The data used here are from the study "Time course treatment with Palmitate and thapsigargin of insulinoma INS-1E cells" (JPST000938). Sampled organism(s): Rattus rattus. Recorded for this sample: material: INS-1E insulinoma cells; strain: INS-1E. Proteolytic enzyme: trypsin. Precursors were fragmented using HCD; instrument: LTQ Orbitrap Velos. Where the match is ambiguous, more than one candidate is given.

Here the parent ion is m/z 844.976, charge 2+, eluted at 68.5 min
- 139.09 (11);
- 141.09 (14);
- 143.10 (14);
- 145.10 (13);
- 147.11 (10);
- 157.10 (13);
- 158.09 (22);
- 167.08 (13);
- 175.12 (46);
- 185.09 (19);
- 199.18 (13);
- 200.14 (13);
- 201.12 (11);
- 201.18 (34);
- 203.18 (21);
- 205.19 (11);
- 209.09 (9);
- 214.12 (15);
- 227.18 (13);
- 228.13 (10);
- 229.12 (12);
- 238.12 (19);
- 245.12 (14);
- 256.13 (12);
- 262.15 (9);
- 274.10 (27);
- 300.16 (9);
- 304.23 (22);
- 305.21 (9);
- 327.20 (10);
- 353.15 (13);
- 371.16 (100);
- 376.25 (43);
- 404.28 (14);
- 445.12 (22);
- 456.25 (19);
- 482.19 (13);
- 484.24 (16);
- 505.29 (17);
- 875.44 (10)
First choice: (itraq8)-AEPSADLLVNLSR
Est. probability: 0.90
Alternatives: none
PTMs: an iTRAQ 8-plex tag on the N-terminus
Formula: C66[13C]7H125N20[15N]O24
Annotated peaks:
- 139.09 (11) (?);
- 141.09 (14) (?);
- 143.10 (14) (?);
- 145.10 (13) (?);
- 147.11 (10) (?);
- 157.10 (13) (?);
- 158.09 (22) (y(1)-NH3+);
- 167.08 (13) (?);
- 175.12 (46) (y(1)+);
- 185.09 (19) (?);
- 199.18 (13) (?);
- 200.14 (13) (?);
- 201.12 (11) (?);
- 201.18 (34) (?);
- 203.18 (21) (?);
- 205.19 (11) (?);
- 209.09 (9) (?);
- 214.12 (15) (?);
- 227.18 (13) (?);
- 228.13 (10) (?);
- 229.12 (12) (?);
- 238.12 (19) (int(PSA-H2O));
- 245.12 (14) (y(2)-NH3+);
- 256.13 (12) (int(PSA));
- 262.15 (9) (y(2)+);
- 274.10 (27) (int(SAD));
- 300.16 (9) (int(ADL));
- 304.23 (22) (?);
- 305.21 (9) (cleaved tag);
- 327.20 (10) (int(LVN));
- 353.15 (13) (?);
- 371.16 (100) (int(PSAD));
- 376.25 (43) (b(1)+);
- 404.28 (14) (?);
- 445.12 (22) (?);
- 456.25 (19) (?);
- 482.19 (13) (?);
- 484.24 (16) (int(PSADL));
- 505.29 (17) (b(2)+);
- 875.44 (10) (b(6)+)